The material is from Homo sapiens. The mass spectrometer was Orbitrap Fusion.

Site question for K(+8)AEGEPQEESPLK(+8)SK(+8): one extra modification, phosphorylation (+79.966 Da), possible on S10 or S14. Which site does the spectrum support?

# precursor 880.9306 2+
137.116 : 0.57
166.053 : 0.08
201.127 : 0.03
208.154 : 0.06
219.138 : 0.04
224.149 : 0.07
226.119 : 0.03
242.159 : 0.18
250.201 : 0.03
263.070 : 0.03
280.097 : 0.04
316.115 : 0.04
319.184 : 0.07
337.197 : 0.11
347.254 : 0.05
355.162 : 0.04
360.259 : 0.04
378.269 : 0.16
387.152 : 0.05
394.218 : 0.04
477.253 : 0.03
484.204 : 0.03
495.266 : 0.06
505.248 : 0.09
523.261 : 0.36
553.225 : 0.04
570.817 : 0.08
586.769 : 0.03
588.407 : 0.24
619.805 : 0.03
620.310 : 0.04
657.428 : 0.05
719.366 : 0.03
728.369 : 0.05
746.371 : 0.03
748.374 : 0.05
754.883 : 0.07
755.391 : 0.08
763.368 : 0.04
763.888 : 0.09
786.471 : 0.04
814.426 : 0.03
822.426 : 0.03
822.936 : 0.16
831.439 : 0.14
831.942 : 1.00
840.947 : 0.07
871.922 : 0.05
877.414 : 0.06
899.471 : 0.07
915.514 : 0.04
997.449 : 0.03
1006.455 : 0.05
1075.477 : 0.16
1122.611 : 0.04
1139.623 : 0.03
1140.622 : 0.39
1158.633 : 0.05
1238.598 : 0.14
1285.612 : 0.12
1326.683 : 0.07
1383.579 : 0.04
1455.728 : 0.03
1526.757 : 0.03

The answer is S10, corresponding to K(+8)AEGEPQEES(ph)PLK(+8)SK(+8). Modification at S10 explains y2 at 242.159, y3 at 378.269 and y5 at 588.407; modification at S14 does not.

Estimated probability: 0.99
Annotated peaks: [(137.116, "y1-18"), (208.154, "b2"), (224.149, "y2-18"), (226.119, "int(PQ)"), (242.159, "y2"), (250.201, "int(LK(+8))"), (316.115, "int(EGE)"), (319.184, "b3-18"), (337.197, "b3"), (347.254, "int(PLK(+8))"), (355.162, "int(EPQ)"), (360.259, "y3-18"), (378.269, "y3"), (387.152, "int(QEE)"), (394.218, "b4"), (484.204, "int(EPQE)"), (495.266, "a5"), (505.248, "b5-18"), (523.261, "b5"), (570.817, "y10-98^2"), (586.769, "b11-98^2"), (588.407, "y5"), (619.805, "y10^2"), (620.310, "b6"), (657.428, "y6-98"), (728.369, "y13-98^2"), (748.374, "b7"), (754.883, "b14-98^2"), (755.391, "b14-98^2 13C"), (763.888, "y14-98^2"), (786.471, "y7-98"), (831.942, "prec-98^2"), (871.922, "prec-18^2"), (877.414, "b8"), (915.514, "y8-98"), (1006.455, "b9"), (1075.477, "b10-98"), (1140.622, "y10-98"), (1238.598, "y10"), (1285.612, "b12-98"), (1326.683, "y12-98"), (1455.728, "y13-98"), (1526.757, "y14-98")]